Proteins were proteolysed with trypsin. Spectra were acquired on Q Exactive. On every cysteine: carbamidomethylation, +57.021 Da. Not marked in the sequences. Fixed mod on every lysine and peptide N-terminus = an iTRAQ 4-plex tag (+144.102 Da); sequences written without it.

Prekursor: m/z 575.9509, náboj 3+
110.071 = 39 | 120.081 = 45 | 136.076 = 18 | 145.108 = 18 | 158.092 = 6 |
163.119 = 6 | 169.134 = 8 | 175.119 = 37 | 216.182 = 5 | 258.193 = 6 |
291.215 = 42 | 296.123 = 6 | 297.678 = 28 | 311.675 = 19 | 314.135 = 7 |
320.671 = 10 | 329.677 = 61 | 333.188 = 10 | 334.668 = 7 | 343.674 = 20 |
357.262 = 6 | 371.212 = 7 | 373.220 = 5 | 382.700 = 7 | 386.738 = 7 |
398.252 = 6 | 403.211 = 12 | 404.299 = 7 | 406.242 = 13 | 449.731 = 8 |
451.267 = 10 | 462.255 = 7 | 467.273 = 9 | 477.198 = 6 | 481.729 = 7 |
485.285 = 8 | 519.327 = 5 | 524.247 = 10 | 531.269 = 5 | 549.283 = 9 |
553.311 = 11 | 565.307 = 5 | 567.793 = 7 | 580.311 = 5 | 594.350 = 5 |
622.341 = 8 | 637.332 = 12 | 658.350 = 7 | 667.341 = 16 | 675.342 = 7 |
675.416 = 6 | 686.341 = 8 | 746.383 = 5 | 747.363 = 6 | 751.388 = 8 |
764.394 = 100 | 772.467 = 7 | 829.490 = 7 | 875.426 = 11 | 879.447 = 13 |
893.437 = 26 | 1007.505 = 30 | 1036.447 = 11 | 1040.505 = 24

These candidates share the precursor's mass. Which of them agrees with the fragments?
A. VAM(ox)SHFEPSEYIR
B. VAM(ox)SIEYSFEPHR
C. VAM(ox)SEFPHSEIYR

VAM(ox)SHFEPSEYIR, listed as A.

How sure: confident, 99%
Matched peaks:
immonium H	110.071
immonium F	120.081
immonium Y	136.076
cleaved tag	145.108
y1-17	158.092
y1	175.119
a1	216.182
internal EPS-18	296.123
internal EPS	314.135
b5-18(2+)	334.668
b5(2+)	343.674
y6(2+)	382.700
b3-64	398.252
y3	451.267
b3	462.255
internal PSEY	477.198
b7(2+)	481.729
b4-64	485.285
b4-18	531.269
b4	549.283
y4	580.311
b5-64	622.341
a5	658.350
y5	667.341
b5	686.341
y6-18	746.383
y6-17	747.363
y6	764.394
y7-18	875.426
y7	893.437
y8	1040.505